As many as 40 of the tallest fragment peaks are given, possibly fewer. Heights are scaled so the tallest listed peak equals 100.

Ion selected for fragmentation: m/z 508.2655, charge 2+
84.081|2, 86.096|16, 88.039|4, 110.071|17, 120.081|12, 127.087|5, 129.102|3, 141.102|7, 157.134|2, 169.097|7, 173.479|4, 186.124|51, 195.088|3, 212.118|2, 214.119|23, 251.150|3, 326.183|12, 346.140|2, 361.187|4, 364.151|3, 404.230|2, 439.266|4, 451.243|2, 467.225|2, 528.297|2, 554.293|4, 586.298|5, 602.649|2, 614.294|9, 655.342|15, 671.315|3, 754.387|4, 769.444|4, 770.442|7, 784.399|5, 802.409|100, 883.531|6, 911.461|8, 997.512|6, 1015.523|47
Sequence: NVFTDLHGI
Assignment confidence: 0.99
Other possibilities: none close
Error: +3.0 ppm | Source protein: Aryl hydrocarbon receptor (AHR, P35869) | Position in protein: 673-681 | Organism: Homo sapiens | Residues whose order the peaks leave open: H7-I9
Peak identities: 86.096: L/I immonium; 88.039: D immonium; 110.071: H immonium; 120.081: F immonium; 186.124: a2; 195.088: int. HG; 214.119: b2; 251.150: int. LH; 326.183: y3; 346.140: int. FTD-H2O; 361.187: b3; 364.151: int. FTD; 439.266: y4; 451.243: y8(2+); 467.225: int. TDLH; 554.293: y5; 655.342: y6; 784.399: y7-H2O; 802.409: y7; 1015.523: precursor

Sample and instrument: The sample material stems from Homo sapiens. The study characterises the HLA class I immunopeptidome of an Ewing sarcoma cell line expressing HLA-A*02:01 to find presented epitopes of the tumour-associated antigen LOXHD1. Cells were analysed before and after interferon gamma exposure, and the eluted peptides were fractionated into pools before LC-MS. Recorded for this sample: run type: fraction series; strain: SK-N-MC expressing HLA-A*02:01; material: cells; health: Ewing sarcoma; treatment: untreated; extract: HLA class I peptides (bb7.2 immunoprecipitation); fraction: 9. The peptides went into the measurement without being digested by a protease. The instrument used was Orbitrap Fusion.